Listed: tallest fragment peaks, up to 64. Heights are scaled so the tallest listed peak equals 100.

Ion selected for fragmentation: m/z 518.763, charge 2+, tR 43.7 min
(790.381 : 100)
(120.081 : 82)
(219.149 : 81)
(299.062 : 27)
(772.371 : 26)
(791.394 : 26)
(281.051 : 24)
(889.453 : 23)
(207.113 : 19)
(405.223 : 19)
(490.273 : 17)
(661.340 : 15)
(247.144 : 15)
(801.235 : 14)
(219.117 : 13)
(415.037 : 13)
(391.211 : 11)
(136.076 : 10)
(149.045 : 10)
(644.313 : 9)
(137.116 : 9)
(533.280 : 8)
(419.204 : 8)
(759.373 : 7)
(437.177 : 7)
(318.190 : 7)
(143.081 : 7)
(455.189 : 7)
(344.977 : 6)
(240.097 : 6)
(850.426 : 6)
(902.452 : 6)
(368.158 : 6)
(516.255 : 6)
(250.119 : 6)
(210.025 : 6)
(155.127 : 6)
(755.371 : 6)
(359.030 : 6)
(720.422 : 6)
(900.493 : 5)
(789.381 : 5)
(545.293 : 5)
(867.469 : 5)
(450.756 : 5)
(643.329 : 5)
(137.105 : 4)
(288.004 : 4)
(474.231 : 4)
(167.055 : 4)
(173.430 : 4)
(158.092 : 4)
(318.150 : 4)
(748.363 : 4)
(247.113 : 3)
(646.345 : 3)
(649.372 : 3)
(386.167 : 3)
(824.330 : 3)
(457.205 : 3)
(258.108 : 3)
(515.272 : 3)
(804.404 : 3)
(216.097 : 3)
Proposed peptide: FVEQQSYK[Label:13C(6)15N(2)]
Posterior probability: 99%
Alternative assignments: none
Modified residues: a heavy SILAC label on K8
Monoisotopic mass: 1035.5117 Da
Explained intensity: 57%
Backbone bonds with an ion: 7 of 7
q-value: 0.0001
Measured neutral mass: 1035.511 Da
Order not shown by the fragments: none
Labelled peaks:
- F immonium, 120.081
- Y immonium, 136.076
- y1-H2O, 137.116
- y1, 155.127
- internal-QS, 216.097
- a2, 219.149
- internal-EQ-H2O, 240.097
- b2, 247.144
- internal-EQ, 258.108
- y2, 318.190
- internal-EQQ-H2O, 368.158
- internal-EQQ, 386.167
- y3, 405.223
- y4-H2O, 515.272
- y4-NH3, 516.255
- y4, 533.280
- y5-H2O, 643.329
- y5-NH3, 644.313
- y5, 661.340
- y6-H2O, 772.371
- y6, 790.381
- y7, 889.453

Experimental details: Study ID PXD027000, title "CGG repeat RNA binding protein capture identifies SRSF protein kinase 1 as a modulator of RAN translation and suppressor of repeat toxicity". Species: Homo sapiens. Cleaved with trypsin. Instrument: Orbitrap Fusion (fragmentation by HCD).